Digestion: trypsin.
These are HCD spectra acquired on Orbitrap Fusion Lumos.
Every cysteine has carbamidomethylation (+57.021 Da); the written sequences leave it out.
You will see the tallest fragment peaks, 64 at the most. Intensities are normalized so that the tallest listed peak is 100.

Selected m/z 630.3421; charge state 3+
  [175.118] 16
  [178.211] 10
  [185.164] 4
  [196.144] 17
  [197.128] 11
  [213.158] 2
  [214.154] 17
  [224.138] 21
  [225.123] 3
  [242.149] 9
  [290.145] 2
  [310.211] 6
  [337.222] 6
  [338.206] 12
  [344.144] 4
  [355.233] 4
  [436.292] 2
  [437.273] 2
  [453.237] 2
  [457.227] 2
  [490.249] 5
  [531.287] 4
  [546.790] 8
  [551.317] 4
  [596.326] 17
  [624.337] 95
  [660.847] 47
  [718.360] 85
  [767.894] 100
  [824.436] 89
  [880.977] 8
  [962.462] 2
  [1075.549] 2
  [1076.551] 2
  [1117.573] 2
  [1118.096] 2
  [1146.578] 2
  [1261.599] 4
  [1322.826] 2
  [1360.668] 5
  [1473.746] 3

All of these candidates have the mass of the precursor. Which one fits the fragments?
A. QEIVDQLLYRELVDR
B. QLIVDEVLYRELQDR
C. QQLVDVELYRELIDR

Answer: B
Counting the matched b and y ions gives 3 for A, 13 for B and 3 for C.

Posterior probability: 0.99
Ions assigned: 767.894 = y12++, 624.337 = prec-H2O+++, 824.436 = y13++, 718.360 = y11++, 660.847 = y10++, 224.138 = b2-H2O, 214.154 = a2, 596.326 = y9++, 175.118 = y1, 338.206 = b3-NH3, 242.149 = b2, 546.790 = y8++, 880.977 = y14++, 337.222 = b3-H2O, 490.249 = y7++, 355.233 = b3, 185.164 = int. IV-CO, 344.144 = int. VDE, 531.287 = y4, 551.317 = b5-H2O, 225.123 = b2-NH3, 1076.551 = y8-NH3 isotope, 962.462 = y7-NH3, 1075.549 = y8-NH3, 437.273 = b4-NH3, 213.158 = int. IV, 436.292 = b4-H2O, 457.227 = int. IVDE, 290.145 = y2